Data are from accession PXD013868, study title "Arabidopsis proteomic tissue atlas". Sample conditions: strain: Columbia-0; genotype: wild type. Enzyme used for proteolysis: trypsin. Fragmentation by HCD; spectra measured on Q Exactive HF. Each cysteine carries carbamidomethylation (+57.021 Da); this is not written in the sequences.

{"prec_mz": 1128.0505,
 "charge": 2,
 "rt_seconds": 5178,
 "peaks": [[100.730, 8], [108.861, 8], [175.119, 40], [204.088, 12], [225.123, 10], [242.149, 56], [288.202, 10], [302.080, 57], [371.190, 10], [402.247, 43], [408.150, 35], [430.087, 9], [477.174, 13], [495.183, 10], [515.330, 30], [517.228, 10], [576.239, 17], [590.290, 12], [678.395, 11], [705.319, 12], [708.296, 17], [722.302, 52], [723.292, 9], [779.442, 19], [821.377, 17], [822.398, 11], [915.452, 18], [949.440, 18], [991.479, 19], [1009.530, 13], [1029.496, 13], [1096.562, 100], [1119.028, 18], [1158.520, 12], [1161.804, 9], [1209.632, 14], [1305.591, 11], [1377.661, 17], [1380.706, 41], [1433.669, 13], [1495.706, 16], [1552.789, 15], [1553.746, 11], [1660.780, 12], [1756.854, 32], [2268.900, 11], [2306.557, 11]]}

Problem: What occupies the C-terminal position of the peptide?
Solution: That is arginine (R).

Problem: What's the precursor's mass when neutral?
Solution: Subtract 1.00728 from the m/z and multiply the result by 2: 2254.086 Da.

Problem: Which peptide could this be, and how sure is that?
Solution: LQEQGFGDGNISTETYLNLR
Conf.: 99%

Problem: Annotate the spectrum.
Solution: y1 at 175.119; b2-NH3 at 225.123; b2 at 242.149; y2 at 288.202; b3 at 371.190; y3 at 402.247; y4 at 515.330; y5 at 678.395; y6 at 779.442; y8 at 1009.530; y9 at 1096.562; prec-H2O 2+ at 1119.028; y10 at 1209.632; y12 at 1380.706; y16 at 1756.854

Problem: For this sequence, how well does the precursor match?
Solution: The mass error is -0.1 ppm, as the calculated m/z is 1128.0506.

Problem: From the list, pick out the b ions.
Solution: b2 and b3.